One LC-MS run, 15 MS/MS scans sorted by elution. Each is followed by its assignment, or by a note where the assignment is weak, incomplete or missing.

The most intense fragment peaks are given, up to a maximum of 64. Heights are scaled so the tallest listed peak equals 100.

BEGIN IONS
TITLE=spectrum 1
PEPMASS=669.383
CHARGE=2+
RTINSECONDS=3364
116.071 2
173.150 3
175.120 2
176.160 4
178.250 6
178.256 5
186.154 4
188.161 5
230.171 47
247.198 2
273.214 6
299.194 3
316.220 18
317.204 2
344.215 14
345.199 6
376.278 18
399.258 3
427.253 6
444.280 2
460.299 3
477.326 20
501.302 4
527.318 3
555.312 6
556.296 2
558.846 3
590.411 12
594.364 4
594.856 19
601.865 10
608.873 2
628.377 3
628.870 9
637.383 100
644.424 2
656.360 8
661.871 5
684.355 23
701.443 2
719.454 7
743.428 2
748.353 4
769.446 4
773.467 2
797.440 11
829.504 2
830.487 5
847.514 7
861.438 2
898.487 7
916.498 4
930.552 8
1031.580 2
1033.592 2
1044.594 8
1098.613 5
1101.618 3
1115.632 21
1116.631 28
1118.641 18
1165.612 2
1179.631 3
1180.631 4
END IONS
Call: [TMT6plex]-NM[Oxidation]QQ[Deamidated]ITK[TMT6plex] 98%
Annotation: [(376.278, "y1 +K[TMT6plex]"), (477.326, "y2 +T"), (590.411, "y3 +I"), (719.454, "y4 +Q[Deamidated]"), (847.514, "y5 +Q"), (344.215, "b1 +[TMT6plex]-N"), (748.353, "b4 +M[Oxidation]QQ[Deamidated]"), (861.438, "b5 +I"), (460.299, "y2-NH3"), (701.443, "y4-H2O"), (829.504, "y5-H2O"), (830.487, "y5-NH3"), (930.552, "y6-CH4SO"), (427.253, "b2-CH4SO"), (555.312, "b3-CH4SO"), (684.355, "b4-CH4SO"), (797.440, "b5-CH4SO"), (898.487, "b6-CH4SO"), (316.220, "a1"), (637.383, "prec-CH4SO++"), (230.171, "whole tag")]

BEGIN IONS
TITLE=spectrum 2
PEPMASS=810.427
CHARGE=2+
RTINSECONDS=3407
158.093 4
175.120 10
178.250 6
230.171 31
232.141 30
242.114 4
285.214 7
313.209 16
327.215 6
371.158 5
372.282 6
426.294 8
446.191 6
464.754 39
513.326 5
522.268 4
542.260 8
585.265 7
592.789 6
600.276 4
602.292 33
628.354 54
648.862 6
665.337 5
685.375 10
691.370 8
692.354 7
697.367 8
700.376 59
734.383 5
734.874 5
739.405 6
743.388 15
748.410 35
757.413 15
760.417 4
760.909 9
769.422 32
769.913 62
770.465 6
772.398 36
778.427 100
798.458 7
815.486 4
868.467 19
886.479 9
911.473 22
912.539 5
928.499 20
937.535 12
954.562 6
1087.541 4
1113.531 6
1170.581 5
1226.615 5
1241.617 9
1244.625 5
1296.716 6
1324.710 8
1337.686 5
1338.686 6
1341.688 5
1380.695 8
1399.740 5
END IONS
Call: [TMT6plex]-M[Oxidation]LSDGIRPGSEGR 85%
Annotation: [(175.120, "y1 +R"), (232.141, "y2 +G"), (602.292, "y6"), (928.499, "y9 +GIR"), (464.754, "y9++"), (522.268, "y10++ +D"), (692.354, "b4"), (158.093, "y1-NH3"), (585.265, "y6-NH3"), (911.473, "y9-NH3"), (1113.531, "y11-NH3"), (1226.615, "y12-NH3"), (426.294, "b2-CH4SO"), (513.326, "b3-CH4SO"), (628.354, "b4-CH4SO"), (685.375, "b5-CH4SO"), (798.458, "b6-CH4SO"), (954.562, "b7-CH4SO"), (1324.710, "b11-CH4SO"), (778.427, "prec-CH4SO++"), (242.114, "internal-PGS"), (327.215, "internal-GIR"), (371.158, "internal-PGSE"), (230.171, "whole tag")]

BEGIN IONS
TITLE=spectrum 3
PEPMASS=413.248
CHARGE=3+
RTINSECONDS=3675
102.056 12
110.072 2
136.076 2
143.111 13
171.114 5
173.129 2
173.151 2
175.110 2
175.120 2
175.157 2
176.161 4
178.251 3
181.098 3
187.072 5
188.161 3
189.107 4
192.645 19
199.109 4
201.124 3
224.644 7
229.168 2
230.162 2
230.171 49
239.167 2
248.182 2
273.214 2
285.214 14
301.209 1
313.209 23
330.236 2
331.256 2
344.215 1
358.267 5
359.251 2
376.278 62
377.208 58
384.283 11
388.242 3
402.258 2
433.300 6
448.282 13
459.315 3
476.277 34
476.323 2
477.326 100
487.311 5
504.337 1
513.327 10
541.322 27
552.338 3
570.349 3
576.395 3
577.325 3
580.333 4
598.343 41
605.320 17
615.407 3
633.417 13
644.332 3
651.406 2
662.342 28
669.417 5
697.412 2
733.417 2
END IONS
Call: [TMT6plex]-M[Oxidation]VEGVTK[TMT6plex] 99%
Annotation: [(376.278, "y1 +K[TMT6plex]"), (477.326, "y2 +T"), (239.167, "y2++"), (576.395, "y3 +V"), (633.417, "y4 +G"), (377.208, "b1 +[TMT6plex]-M[Oxidation]"), (476.277, "b2 +V"), (605.320, "b3 +E"), (662.342, "b4 +G"), (358.267, "y1-H2O"), (359.251, "y1-NH3"), (459.315, "y2-H2O"), (230.162, "y2-H2O++"), (615.407, "y4-H2O"), (541.322, "b3-CH4SO"), (598.343, "b4-CH4SO"), (644.332, "b4-H2O"), (697.412, "b5-CH4SO"), (448.282, "a2"), (577.325, "a3"), (173.129, "internal-VT-CO"), (187.072, "internal-EG"), (201.124, "internal-VT"), (102.056, "E immonium"), (230.171, "whole tag")]

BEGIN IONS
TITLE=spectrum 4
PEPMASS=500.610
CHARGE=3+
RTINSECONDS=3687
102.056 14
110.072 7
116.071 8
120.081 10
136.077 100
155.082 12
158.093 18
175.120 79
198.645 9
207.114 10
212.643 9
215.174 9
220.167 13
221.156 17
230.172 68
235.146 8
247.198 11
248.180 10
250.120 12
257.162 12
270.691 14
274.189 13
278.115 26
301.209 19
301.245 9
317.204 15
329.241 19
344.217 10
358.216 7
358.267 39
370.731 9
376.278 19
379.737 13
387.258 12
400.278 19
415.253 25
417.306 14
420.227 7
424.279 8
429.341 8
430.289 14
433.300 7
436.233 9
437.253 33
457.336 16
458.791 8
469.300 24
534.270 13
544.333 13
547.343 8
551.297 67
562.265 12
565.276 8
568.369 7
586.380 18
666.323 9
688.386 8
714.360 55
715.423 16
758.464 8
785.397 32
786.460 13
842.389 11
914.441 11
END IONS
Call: [TMT6plex]-KVEEAYNYVR 60% or K[TMT6plex]VEEAYNYVR 40%
Annotation for the first candidate: [(175.120, "y1 +R"), (274.189, "y2 +V"), (437.253, "y3 +Y"), (551.297, "y4 +N"), (714.360, "y5 +Y"), (785.397, "y6 +A"), (914.441, "y7 +E"), (358.267, "b1 +[TMT6plex]-K"), (457.336, "b2 +V"), (586.380, "b3 +E"), (715.423, "b4 +E"), (358.216, "b4++"), (786.460, "b5 +A"), (158.093, "y1-NH3"), (257.162, "y2-NH3"), (420.227, "y3-NH3"), (534.270, "y4-NH3"), (220.167, "b2-H2O++"), (568.369, "b3-H2O"), (429.341, "a2"), (758.464, "a5"), (250.120, "internal-YN-CO"), (278.115, "internal-YN"), (102.056, "E immonium"), (136.077, "Y immonium"), (230.172, "whole tag")]

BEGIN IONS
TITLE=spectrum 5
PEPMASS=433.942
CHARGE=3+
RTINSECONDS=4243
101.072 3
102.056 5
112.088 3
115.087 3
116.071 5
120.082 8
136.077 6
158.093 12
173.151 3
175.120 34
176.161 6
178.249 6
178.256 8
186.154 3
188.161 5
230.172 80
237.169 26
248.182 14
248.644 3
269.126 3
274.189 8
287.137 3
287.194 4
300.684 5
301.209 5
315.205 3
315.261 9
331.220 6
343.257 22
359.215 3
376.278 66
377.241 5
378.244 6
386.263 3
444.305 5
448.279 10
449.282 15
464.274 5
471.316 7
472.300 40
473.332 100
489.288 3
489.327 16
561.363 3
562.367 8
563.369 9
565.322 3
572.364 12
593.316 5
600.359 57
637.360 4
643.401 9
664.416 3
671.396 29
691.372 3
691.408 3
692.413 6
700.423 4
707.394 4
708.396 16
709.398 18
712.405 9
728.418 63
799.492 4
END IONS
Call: [TMT6plex]-LQ[Deamidated]QAGVPK[TMT6plex] 75% or [TMT6plex]-LQQ[Deamidated]AGVPK[TMT6plex] 20%
Annotation for the first candidate: [(376.278, "y1 +K[TMT6plex]"), (473.332, "y2 +P"), (237.169, "y2++"), (343.257, "b1 +[TMT6plex]-L"), (472.300, "b2 +Q[Deamidated]"), (600.359, "b3 +Q"), (671.396, "b4 +A"), (728.418, "b5 +G"), (315.261, "a1"), (444.305, "a2"), (572.364, "a3"), (643.401, "a4"), (700.423, "a5"), (101.072, "Q immonium"), (230.172, "whole tag")]

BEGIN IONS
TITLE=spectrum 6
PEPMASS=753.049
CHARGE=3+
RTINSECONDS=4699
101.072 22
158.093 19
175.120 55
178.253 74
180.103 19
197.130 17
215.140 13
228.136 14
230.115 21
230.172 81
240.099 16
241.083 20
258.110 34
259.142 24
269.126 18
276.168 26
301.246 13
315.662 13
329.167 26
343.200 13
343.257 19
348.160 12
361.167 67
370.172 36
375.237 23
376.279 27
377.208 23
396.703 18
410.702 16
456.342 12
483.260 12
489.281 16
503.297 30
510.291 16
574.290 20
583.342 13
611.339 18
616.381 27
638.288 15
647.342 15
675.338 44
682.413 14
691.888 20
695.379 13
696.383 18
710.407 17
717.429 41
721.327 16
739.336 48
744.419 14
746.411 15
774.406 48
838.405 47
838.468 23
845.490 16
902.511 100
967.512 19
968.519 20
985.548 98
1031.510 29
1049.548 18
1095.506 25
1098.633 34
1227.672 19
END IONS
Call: [TMT6plex]-M[Dioxidation]MNTVQEIM[Oxidation]GQTLQVTR 50% or [TMT6plex]-MM[Dioxidation]NTVQEIM[Oxidation]GQTLQVTR 35%
Annotation for the first candidate: [(175.120, "y1 +R"), (276.168, "y2 +T"), (375.237, "y3 +V"), (503.297, "y4 +Q"), (616.381, "y5 +L"), (717.429, "y6 +T"), (845.490, "y7 +Q"), (902.511, "y8 +G"), (1049.548, "y9 +M[Oxidation]"), (638.288, "b3 +[TMT6plex]-M[Dioxidation]MN"), (739.336, "b4 +T"), (838.405, "b5 +V"), (1095.506, "b7 +QE"), (158.093, "y1-NH3"), (259.142, "y2-NH3"), (985.548, "y9-CH4SO"), (1098.633, "y10-CH4SO"), (1227.672, "y11-CH4SO"), (721.327, "b4-H2O"), (343.200, "internal-QTL"), (101.072, "Q immonium"), (230.172, "whole tag")]

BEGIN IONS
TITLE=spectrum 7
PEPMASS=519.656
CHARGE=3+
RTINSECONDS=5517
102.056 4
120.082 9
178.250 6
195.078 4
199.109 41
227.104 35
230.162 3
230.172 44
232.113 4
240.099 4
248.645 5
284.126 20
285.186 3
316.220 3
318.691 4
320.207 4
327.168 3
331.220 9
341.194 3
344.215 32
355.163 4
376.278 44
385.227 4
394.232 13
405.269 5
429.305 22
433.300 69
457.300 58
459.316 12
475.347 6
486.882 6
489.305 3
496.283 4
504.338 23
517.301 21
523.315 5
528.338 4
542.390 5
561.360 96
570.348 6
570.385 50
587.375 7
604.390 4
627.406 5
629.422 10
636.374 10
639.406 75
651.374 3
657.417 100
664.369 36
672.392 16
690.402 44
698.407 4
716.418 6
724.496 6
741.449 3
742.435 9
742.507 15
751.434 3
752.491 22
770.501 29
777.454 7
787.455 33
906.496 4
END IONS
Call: [TMT6plex]-NILSLPEGAGK[TMT6plex] 99%
Annotation: [(376.278, "y1 +K[TMT6plex]"), (433.300, "y2 +G"), (504.338, "y3 +A"), (561.360, "y4 +G"), (690.402, "y5 +E"), (787.455, "y6 +P"), (394.232, "y6++"), (344.215, "b1 +[TMT6plex]-N"), (457.300, "b2 +I"), (570.385, "b3 +L"), (657.417, "b4 +S"), (770.501, "b5 +L"), (672.392, "y5-H2O"), (385.227, "y6-H2O++"), (639.406, "b4-H2O"), (752.491, "b5-H2O"), (316.220, "a1"), (429.305, "a2"), (542.390, "a3"), (629.422, "a4"), (742.507, "a5"), (199.109, "internal-PE-CO"), (227.104, "internal-PE"), (284.126, "internal-PEG"), (355.163, "internal-PEGA"), (102.056, "E immonium"), (230.172, "whole tag")]

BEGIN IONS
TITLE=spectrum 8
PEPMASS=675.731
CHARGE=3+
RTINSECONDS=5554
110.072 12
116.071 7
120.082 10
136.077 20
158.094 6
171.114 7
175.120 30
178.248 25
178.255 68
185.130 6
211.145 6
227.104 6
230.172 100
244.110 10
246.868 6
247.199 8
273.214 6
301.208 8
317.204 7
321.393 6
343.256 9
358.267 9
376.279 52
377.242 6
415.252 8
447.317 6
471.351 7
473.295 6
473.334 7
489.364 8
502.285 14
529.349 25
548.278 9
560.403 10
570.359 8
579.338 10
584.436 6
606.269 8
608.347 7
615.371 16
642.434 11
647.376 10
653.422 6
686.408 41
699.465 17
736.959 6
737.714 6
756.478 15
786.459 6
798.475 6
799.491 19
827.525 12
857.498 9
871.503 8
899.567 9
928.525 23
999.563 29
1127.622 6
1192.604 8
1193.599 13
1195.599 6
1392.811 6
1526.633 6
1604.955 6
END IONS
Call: K[TMT6plex]LLDQAQAGDNIGALLR 75% or [TMT6plex]-KLLDQAQAGDNIGALLR 20%
Annotation for the first candidate: [(175.120, "y1 +R"), (529.349, "y5"), (642.434, "y6 +I"), (756.478, "y7 +N"), (871.503, "y8 +D"), (928.525, "y9 +G"), (999.563, "y10 +A"), (1127.622, "y11 +Q"), (471.351, "b2 +K[TMT6plex]L"), (584.436, "b3 +L"), (699.465, "b4 +D"), (827.525, "b5 +Q"), (158.094, "y1-NH3"), (230.172, "whole tag")]

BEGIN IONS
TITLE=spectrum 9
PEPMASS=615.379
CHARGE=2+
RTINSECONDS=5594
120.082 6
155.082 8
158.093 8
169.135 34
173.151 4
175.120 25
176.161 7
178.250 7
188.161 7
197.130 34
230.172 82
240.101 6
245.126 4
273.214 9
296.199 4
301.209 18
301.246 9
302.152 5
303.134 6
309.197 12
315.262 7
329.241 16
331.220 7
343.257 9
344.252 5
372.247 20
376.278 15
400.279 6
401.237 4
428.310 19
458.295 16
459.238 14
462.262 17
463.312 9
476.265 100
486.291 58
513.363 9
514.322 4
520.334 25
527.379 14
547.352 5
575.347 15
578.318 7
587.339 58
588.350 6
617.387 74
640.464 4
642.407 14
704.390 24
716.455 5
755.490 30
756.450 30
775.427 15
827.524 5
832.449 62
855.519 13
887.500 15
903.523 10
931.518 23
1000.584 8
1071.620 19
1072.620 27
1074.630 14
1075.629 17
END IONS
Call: [TMT6plex]-LGLENVLSR 90%
Annotation: [(175.120, "y1 +R"), (588.350, "y5"), (887.500, "y8 +GLE"), (343.257, "b1 +[TMT6plex]-L"), (400.279, "b2 +G"), (513.363, "b3 +L"), (642.407, "b4 +E"), (756.450, "b5 +N"), (855.519, "b6 +V"), (158.093, "y1-NH3"), (245.126, "y2-NH3"), (315.262, "a1"), (827.524, "a6"), (230.172, "whole tag")]

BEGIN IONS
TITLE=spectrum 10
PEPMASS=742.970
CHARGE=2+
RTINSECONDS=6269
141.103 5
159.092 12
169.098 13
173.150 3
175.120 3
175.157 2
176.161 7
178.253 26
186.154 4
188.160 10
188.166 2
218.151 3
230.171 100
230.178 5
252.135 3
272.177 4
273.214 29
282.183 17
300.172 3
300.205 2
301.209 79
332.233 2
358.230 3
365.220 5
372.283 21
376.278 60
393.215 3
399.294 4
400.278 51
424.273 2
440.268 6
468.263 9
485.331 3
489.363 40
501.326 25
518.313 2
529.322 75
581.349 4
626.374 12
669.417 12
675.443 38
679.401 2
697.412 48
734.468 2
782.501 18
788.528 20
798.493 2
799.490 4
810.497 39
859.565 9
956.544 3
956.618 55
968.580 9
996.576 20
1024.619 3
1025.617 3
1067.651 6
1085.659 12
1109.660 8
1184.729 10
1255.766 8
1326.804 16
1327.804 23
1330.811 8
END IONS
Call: [TMT6plex]-AVEPALWLK[TMT6plex] 99%
Annotation: [(376.278, "y1 +K[TMT6plex]"), (489.363, "y2 +L"), (675.443, "y3 +W"), (788.528, "y4 +L"), (859.565, "y5 +A"), (956.618, "y6 +P"), (1085.659, "y7 +E"), (1184.729, "y8 +V"), (301.209, "b1 +[TMT6plex]-A"), (400.278, "b2 +V"), (529.322, "b3 +E"), (626.374, "b4 +P"), (697.412, "b5 +A"), (810.497, "b6 +L"), (996.576, "b7 +W"), (1109.660, "b8 +L"), (1067.651, "y7-H2O"), (679.401, "b5-H2O"), (273.214, "a1"), (372.283, "a2"), (501.326, "a3"), (669.417, "a5"), (782.501, "a6"), (968.580, "a7"), (141.103, "internal-PA-CO"), (169.098, "internal-PA"), (272.177, "internal-LW-CO"), (282.183, "internal-PAL"), (300.172, "internal-LW"), (468.263, "internal-PALW"), (581.349, "internal-PALWL"), (159.092, "W immonium"), (230.171, "whole tag")]

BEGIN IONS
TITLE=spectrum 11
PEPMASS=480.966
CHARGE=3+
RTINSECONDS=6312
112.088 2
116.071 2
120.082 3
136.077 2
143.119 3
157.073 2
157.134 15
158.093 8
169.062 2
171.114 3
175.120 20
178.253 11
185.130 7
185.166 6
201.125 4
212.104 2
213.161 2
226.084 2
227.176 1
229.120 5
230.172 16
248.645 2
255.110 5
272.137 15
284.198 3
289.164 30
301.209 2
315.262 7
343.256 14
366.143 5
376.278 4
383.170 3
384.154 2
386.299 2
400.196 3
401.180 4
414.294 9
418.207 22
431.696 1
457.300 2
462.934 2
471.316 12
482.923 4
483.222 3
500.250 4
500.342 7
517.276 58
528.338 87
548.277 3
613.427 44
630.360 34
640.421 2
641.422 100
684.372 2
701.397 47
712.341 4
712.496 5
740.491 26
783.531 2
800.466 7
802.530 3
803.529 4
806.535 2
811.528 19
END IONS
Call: [TMT6plex]-LAGGLVAIVENR 99%
Annotation: [(175.120, "y1 +R"), (289.164, "y2 +N"), (418.207, "y3 +E"), (517.276, "y4 +V"), (630.360, "y5 +I"), (701.397, "y6 +A"), (800.466, "y7 +V"), (343.256, "b1 +[TMT6plex]-L"), (414.294, "b2 +A"), (471.316, "b3 +G"), (528.338, "b4 +G"), (641.422, "b5 +L"), (740.491, "b6 +V"), (811.528, "b7 +A"), (158.093, "y1-NH3"), (272.137, "y2-NH3"), (400.196, "y3-H2O"), (401.180, "y3-NH3"), (500.250, "y4-NH3"), (684.372, "y6-NH3"), (315.262, "a1"), (386.299, "a2"), (500.342, "a4"), (613.427, "a5"), (712.496, "a6"), (783.531, "a7"), (143.119, "internal-GL-CO"), (157.134, "internal-AI-CO"), (171.114, "internal-GL"), (185.130, "internal-AI"), (185.166, "internal-LV-CO"), (201.125, "internal-VE-CO"), (213.161, "internal-LV"), (229.120, "internal-VE"), (284.198, "internal-LVA"), (112.088, "R-NH3 immonium"), (230.172, "whole tag")]

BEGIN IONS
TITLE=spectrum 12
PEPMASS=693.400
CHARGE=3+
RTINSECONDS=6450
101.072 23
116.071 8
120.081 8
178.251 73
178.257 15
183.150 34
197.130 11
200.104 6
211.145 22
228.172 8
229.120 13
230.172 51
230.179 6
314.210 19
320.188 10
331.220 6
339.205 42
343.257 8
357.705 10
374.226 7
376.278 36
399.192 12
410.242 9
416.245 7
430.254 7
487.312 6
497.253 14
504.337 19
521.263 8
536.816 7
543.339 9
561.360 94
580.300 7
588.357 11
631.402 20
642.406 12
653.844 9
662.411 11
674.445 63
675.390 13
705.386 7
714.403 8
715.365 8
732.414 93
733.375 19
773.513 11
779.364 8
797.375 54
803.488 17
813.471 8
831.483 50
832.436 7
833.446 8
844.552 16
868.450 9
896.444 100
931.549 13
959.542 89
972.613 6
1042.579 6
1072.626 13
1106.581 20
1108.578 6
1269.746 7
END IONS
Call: [TMT6plex]-QM[Dioxidation]FEVPIQAVIGQK[TMT6plex] 90%
Annotation: [(376.278, "y1 +K[TMT6plex]"), (504.337, "y2 +Q"), (561.360, "y3 +G"), (674.445, "y4 +I"), (773.513, "y5 +V"), (844.552, "y6 +A"), (972.613, "y7 +Q"), (521.263, "b2 +[TMT6plex]-QM[Dioxidation]"), (797.375, "b4 +FE"), (896.444, "b5 +V"), (1106.581, "b7 +PI"), (487.312, "y2-NH3"), (779.364, "b4-H2O"), (868.450, "a5"), (339.205, "internal-PIQ"), (410.242, "internal-PIQA"), (101.072, "Q immonium"), (120.081, "F immonium"), (230.172, "whole tag")]

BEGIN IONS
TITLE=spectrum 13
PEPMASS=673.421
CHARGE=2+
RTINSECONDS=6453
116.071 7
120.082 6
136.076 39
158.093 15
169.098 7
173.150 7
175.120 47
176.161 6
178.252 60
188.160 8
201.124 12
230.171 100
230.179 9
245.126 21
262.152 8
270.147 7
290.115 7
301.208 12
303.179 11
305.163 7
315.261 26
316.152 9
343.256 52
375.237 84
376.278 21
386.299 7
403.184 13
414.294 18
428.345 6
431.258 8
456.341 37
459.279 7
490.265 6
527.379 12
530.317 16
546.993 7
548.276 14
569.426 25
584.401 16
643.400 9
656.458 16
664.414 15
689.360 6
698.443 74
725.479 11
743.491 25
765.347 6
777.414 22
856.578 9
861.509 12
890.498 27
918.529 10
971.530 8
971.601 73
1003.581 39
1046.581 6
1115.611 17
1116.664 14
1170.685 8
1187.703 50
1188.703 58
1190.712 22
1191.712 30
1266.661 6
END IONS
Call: [TMT6plex]-LLLSSLDISR 99%
Annotation: [(175.120, "y1 +R"), (262.152, "y2 +S"), (375.237, "y3 +I"), (490.265, "y4 +D"), (777.414, "y7 +SSL"), (890.498, "y8 +L"), (1003.581, "y9 +L"), (343.256, "b1 +[TMT6plex]-L"), (456.341, "b2 +L"), (569.426, "b3 +L"), (656.458, "b4 +S"), (743.491, "b5 +S"), (856.578, "b6 +L"), (971.601, "b7 +D"), (158.093, "y1-NH3"), (245.126, "y2-NH3"), (725.479, "b5-H2O"), (315.261, "a1"), (428.345, "a2"), (664.414, "prec-H2O++"), (201.124, "internal-LS"), (316.152, "internal-SLD"), (403.184, "internal-SSLD"), (230.171, "whole tag")]

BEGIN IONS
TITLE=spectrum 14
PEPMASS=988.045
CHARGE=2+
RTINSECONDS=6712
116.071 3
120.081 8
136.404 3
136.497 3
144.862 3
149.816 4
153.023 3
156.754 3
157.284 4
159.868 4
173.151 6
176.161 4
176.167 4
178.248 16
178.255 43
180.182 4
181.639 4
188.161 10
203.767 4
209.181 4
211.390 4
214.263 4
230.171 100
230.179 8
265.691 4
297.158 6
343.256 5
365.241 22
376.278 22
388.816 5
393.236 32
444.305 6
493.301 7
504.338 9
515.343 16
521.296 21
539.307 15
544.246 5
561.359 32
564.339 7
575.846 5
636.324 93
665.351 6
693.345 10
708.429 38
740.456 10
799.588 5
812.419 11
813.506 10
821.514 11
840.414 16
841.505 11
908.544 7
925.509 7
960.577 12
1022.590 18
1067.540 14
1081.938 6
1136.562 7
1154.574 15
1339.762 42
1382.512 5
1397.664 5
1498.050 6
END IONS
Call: [TMT6plex]-YQN[Deamidated]GFINSIFGQK[TMT6plex] 99%
Annotation: [(376.278, "y1 +K[TMT6plex]"), (504.338, "y2 +Q"), (561.359, "y3 +G"), (708.429, "y4 +F"), (821.514, "y5 +I"), (908.544, "y6 +S"), (1022.590, "y7 +N"), (1339.762, "y10 +GFI"), (393.236, "b1 +[TMT6plex]-Y"), (521.296, "b2 +Q"), (636.324, "b3 +N[Deamidated]"), (693.345, "b4 +G"), (840.414, "b5 +F"), (1067.540, "b7 +IN"), (1154.574, "b8 +S"), (1136.562, "b8-H2O"), (365.241, "a1"), (493.301, "a2"), (665.351, "a4"), (812.419, "a5"), (120.081, "F immonium"), (230.171, "whole tag")]

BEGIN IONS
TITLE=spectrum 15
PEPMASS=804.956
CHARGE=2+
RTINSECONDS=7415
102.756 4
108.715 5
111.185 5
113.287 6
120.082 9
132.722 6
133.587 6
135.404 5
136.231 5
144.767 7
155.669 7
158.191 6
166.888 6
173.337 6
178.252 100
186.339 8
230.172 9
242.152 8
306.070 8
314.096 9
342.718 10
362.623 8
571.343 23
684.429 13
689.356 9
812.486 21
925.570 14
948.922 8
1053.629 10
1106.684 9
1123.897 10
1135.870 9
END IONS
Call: [TMT6plex]-NNLLQLQYFLN 99%
Annotation: [(571.343, "b3 +[TMT6plex]-NNL"), (684.429, "b4 +L"), (812.486, "b5 +Q"), (925.570, "b6 +L"), (1053.629, "b7 +Q"), (120.082, "F immonium"), (230.172, "whole tag")]

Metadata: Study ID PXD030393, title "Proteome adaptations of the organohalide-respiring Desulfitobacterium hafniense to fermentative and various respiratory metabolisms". This sample is of Desulfitobacterium hafniense DCB-2 origin. Desulfitobacterium hafniense strain DCB-2 was grown in six conditions (pyruvate fermentation and five respiratory combinations of electron donors: pyruvate, lactate, H2; and acceptors: fumarate, the organohalide 3-chloro-4-hydroxyphenylacetate) to identify proteins linked to each energy metabolism. Triplicate cultures (18 samples) were split over two TMT10plex sets with a pooled bridge channel, each set fractionated into 12 OFF-Gel fractions. Proteins were cut into peptides with trypsin. Fragment spectra were generated by HCD and measured on Orbitrap Fusion Lumos.